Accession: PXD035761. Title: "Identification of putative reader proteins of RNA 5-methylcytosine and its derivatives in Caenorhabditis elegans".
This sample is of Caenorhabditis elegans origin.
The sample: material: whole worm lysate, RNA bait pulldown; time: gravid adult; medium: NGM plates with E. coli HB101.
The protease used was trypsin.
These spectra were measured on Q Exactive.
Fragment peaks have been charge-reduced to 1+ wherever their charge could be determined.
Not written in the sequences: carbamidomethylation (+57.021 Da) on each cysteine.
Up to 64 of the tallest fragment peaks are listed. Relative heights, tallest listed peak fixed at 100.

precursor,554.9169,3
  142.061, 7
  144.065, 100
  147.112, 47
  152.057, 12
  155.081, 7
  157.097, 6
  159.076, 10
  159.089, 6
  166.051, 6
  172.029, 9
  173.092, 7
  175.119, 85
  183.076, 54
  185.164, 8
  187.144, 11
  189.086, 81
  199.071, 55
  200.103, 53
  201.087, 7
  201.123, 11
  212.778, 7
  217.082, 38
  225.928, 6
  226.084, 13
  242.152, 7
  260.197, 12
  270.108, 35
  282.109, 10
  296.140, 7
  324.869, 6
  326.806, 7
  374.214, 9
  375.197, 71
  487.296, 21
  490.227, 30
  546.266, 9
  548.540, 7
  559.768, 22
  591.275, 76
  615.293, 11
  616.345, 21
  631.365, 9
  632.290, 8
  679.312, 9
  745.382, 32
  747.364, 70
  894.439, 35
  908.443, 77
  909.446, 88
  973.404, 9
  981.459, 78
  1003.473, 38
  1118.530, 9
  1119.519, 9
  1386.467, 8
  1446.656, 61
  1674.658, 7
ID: DTAEQHSFGVTDAER
Certainty: 0.99
Runners-up: none
Matched intensity: 55%
Bonds covered: 10 of 14
Protein's organism: Caenorhabditis elegans
Observed mass: 1661.729 Da
Residues whose order the peaks leave open: D1-T2, A3-Q5, A13-E14
Assigned peaks: 175.119 = y1, 189.086 = a2, 981.459 = y9, 591.275 = y5, 375.197 = y3, 747.364 = y7, 1446.656 = y13, 199.071 = b2-H2O, 183.076 = internal AE-H2O, 217.082 = b2, 894.439 = y8, 270.108 = b3-H2O, 490.227 = y4, 559.768 = y10 2+, 201.123 = internal VT, 679.312 = y12-H2O 2+, 973.404 = b9, 1118.530 = y10, 296.140 = y5 2+, 201.087 = internal AE, 155.081 = internal TA-H2O, 173.092 = internal TA, 157.097 = internal GV